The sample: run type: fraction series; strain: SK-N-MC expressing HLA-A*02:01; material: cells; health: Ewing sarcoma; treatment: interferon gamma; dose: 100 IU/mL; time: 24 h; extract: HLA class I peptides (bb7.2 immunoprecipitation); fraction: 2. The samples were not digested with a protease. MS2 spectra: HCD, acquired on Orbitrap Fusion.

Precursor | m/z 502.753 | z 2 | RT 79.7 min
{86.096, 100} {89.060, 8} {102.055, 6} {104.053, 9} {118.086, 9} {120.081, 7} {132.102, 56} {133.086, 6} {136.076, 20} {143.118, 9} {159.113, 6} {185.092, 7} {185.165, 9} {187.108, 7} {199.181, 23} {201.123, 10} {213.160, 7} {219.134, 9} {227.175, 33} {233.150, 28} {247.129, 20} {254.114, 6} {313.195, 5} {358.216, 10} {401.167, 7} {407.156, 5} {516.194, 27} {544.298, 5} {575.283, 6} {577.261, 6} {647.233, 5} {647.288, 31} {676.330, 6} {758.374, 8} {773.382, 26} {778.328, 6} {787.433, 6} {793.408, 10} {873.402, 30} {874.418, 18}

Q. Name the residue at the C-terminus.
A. That is leucine or isoleucine (L/I).

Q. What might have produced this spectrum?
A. LLMPSSEDL 99%

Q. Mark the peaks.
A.
132.102: y1
247.129: y2
647.288: y6
778.328: y7
227.175: b2
358.216: b3
758.374: b7
873.402: b8
199.181: a2
185.092: internal-PS
401.167: internal-PSSE
516.194: internal-PSSED
86.096: Imm-L/I
102.055: Imm-E
104.053: Imm-M

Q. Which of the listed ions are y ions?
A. y1, y2, y6 and y7.

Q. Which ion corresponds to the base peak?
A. The m/z 86.096 peak is Imm-L/I, meaning the immonium ion of leucine or isoleucine.

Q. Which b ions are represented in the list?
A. b2, b3, b7 and b8.